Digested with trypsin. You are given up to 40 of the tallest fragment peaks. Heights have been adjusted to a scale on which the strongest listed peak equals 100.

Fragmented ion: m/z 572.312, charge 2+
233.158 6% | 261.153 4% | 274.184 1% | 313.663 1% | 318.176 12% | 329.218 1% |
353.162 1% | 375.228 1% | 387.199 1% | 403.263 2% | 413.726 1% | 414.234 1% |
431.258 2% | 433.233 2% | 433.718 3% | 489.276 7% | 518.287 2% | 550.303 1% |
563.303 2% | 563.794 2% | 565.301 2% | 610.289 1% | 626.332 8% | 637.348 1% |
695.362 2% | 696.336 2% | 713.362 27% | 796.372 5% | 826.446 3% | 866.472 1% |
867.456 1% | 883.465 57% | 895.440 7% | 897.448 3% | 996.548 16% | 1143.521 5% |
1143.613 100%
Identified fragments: y2 +VR at 274.184; y3 +T at 375.228; y4 +N at 489.276; y5 +H at 626.332; y5^2 at 313.663; y6 +S at 713.362; y7 +L at 826.446; y7^2 at 413.726; y8 +G at 883.465; y9 +I at 996.548; b2 +FI at 261.153; b3 +G at 318.176; b4 +L at 431.258; b5 +S at 518.287; y6-H2O at 695.362; y6-NH3 at 696.336; y8-H2O^2 at 433.233; y8-NH3^2 at 433.718; b6-H2O at 637.348; a2 at 233.158; a4 at 403.263; prec-H2O^2 at 563.303; prec-NH3^2 at 563.794; prec at 1143.613
Rank 1: FIGLSHNTVR
Posterior probability: 0.99
Modified residues: none; Elemental formula: C51H82N16O14; Intensity explained: 90%; Bond coverage: 8 of 9; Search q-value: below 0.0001; Measured neutral mass: 1142.609 Da; Order not fixed by the main ion series: V9-R10